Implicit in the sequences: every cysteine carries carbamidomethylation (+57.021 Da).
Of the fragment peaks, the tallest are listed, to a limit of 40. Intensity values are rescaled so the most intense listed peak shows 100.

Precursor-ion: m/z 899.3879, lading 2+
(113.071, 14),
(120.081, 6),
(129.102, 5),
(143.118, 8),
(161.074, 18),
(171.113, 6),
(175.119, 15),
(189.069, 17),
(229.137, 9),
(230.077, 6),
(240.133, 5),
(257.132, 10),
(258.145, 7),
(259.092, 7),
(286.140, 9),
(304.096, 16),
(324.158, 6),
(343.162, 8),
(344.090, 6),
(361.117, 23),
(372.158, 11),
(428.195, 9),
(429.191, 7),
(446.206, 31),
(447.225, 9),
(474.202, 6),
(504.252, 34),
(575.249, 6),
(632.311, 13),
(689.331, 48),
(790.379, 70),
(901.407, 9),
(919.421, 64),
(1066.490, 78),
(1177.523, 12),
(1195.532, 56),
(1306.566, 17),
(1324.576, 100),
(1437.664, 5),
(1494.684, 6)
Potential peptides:
  GMDGIEEFETGQGGSQR (almost certain)
Calculated mass: 1796.7635 Da; Matched intensity: 85%; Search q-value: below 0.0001; Species: Mus musculus; Measured neutral mass: 1796.761 Da; Residues whose order the peaks leave open: G1-M2, G13-Q16
Matched peaks:
F immonium 120.08
GI-CO internal 143.12
a2 161.07
GI internal 171.11
y1 175.12
b2 189.07
EE internal 259.09
DGI internal 286.14
b3 304.10
b4 361.12
a5 446.21
b5 474.20
y5 504.25
y6 632.31
y7 689.33
y8 790.38
y9-H2O 901.41
y9 919.42
y10 1066.49
y11-H2O 1177.52
y11 1195.53
y12-H2O 1306.57
y12 1324.58
y13 1437.66
y14 1494.68

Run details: The biological material was derived from Mus musculus. Proteins were digested with trypsin. Instrument: Orbitrap Exploris 480, HCD.